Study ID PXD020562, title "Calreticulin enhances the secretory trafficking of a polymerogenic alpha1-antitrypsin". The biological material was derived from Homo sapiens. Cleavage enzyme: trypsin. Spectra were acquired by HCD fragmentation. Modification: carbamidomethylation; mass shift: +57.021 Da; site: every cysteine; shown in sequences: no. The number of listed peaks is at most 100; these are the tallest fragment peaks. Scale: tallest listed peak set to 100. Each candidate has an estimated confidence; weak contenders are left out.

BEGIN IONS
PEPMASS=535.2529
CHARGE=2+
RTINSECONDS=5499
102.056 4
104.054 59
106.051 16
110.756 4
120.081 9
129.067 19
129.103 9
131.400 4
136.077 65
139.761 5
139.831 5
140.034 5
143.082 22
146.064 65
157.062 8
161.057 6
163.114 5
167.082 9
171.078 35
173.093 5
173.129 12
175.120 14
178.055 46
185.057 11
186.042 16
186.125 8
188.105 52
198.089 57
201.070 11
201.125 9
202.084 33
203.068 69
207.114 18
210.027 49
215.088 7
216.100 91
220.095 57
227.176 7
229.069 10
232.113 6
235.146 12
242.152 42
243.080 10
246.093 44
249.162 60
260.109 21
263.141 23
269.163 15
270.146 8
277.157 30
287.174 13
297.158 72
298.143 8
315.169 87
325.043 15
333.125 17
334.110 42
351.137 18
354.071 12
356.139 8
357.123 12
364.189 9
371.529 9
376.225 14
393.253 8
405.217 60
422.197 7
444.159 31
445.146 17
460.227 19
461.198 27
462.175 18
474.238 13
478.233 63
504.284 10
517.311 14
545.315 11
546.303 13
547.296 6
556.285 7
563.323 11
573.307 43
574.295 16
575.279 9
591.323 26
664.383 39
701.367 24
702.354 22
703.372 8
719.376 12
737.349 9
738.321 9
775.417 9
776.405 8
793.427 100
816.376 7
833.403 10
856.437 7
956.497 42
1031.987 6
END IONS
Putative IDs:
  NTVYLQMNS | 0.99
PTMs: none | Elemental formula: C45H72N12O16S | Monoisotopic mass: 1068.4910 Da | Explained intensity: 59% | Bond coverage: 7 of 8 | Protein: Immunoglobulin alpha-2 heavy chain (P0DOX2) | Protein positions: 76-84
Fragment assignments: {"104.054": "immonium M", "106.051": "y1+", "136.077": "immonium Y", "173.129": "internal-TV-CO", "188.105": "a2+", "198.089": "b2-H2O+", "201.125": "internal-TV", "202.084": "y2-H2O+", "203.068": "y2-NH3+", "216.100": "b2+", "220.095": "y2+", "232.113": "internal-QM-CO", "235.146": "internal-VY-CO", "242.152": "internal-LQ", "246.093": "internal-MN", "249.162": "internal-YL-CO", "260.109": "internal-QM", "263.141": "internal-VY", "277.157": "internal-YL", "287.174": "a3+", "297.158": "b3-H2O+", "298.143": "b3-NH3+", "315.169": "b3+", "333.125": "y3-H2O+", "334.110": "y3-NH3+", "351.137": "y3+", "364.189": "internal-TVY", "376.225": "internal-VYL", "405.217": "internal-YLQ", "460.227": "b4-H2O+", "478.233": "b4+", "504.284": "internal-VYLQ", "563.323": "a5+", "573.307": "b5-H2O+", "574.295": "b5-NH3+", "591.323": "b5+", "701.367": "b6-H2O+", "702.354": "b6-NH3+", "719.376": "b6+", "738.321": "y6-NH3+"}